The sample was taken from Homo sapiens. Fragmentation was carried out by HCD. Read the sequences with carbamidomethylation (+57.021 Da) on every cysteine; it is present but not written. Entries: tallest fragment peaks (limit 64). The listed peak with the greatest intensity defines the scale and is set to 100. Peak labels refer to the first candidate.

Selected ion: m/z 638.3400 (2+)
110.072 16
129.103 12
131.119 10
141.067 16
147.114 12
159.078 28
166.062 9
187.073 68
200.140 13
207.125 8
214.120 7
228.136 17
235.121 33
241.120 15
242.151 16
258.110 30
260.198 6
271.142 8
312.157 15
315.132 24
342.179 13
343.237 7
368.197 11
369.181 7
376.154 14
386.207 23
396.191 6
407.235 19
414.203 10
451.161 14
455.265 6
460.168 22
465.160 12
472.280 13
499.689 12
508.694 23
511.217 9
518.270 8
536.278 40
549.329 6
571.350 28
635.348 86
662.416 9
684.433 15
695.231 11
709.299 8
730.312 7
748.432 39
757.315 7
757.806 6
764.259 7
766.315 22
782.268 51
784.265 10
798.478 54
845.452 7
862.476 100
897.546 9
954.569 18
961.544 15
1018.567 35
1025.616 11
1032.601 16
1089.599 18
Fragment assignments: 147.114: y_1 +K, 260.198: y_2 +L, 407.235: y_3 +M[+15.9949], 536.278: y_4 +E, 635.348: y_5 +V, 748.432: y_6 +I, 862.476: y_7 +N, 961.544: y_8 +V, 1018.567: y_9 +G, 1089.599: y_10 +A, 187.073: b_2 +GE, 258.110: b_3 +A, 315.132: b_4 +G, 414.203: b_5 +V, 129.103: y_1-H2O, 343.237: y_3-CH4SO, 472.280: y_4-CH4SO, 518.270: y_4-H2O, 571.350: y_5-CH4SO, 684.433: y_6-CH4SO, 798.478: y_7-CH4SO, 845.452: y_7-NH3, 897.546: y_8-CH4SO, 954.569: y_9-CH4SO, 396.191: b_5-H2O, 511.217: b_6-NH3, 159.078: a_2, 386.207: a_5, 200.140: int. NI-CO, 214.120: int. VN, 228.136: int. NI, 271.142: int. GVN, 342.179: int. AGVN, 376.154: int. VEM[+15.9949]
Peptide call: GEAGVNIVEM[+15.9949]LK
Reliability: 99%
Formula: C54H94N14O19S | Share of listed intensity explained: 66% | From protein: Protein AF-17 (MLLT6, P55198) | Taxon: Homo sapiens